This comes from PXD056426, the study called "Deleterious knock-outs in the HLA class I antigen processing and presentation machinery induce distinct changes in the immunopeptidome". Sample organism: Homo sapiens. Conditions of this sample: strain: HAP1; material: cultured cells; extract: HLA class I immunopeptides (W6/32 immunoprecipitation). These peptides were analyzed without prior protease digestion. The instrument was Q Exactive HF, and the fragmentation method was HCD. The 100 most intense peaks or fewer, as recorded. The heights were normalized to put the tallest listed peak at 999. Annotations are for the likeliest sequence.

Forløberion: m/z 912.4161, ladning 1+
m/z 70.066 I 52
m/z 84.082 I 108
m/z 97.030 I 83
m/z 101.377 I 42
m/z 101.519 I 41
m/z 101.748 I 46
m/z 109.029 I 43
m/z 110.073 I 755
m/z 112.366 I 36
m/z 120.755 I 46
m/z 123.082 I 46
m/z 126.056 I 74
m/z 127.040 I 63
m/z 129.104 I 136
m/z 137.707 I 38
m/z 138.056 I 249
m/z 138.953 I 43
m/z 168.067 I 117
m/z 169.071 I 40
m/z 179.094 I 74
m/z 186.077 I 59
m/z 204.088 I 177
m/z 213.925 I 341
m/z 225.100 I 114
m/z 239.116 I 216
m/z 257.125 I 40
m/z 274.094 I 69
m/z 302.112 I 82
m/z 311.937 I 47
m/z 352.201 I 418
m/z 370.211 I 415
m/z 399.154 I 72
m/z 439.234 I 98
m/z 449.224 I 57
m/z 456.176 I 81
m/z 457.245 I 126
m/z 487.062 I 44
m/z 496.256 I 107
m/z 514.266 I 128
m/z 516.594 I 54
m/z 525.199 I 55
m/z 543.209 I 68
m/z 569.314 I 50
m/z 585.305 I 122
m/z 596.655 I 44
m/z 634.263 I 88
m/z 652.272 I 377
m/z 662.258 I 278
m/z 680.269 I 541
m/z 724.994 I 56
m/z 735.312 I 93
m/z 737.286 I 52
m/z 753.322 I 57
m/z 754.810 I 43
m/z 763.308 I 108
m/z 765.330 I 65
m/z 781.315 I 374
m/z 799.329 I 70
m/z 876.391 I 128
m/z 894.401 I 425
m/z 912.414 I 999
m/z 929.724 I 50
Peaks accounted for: 912.41 -> parent, 110.07 -> imm(H), 680.27 -> b7, 894.40 -> parent-18, 352.20 -> y3-18, 370.21 -> y3, 652.27 -> a7, 781.32 -> b8, 662.26 -> b7-18, 239.12 -> internal HT, 514.27 -> y5, 457.25 -> y4, 585.31 -> y6, 225.10 -> internal SH, 763.31 -> b8-18, 496.26 -> y5-18, 439.23 -> y4-18, 456.18 -> b5, 399.15 -> b4, 543.21 -> b6, 753.32 -> a8, 525.20 -> b6-18
Best match: (pyro)-QSEAGSHTI
Conf.: 0.50
Other contenders: (pyro)-QSEAGSHTL - 0.50
The I/L forms fit the peaks equally well.
Neutral mass: 911.409 Da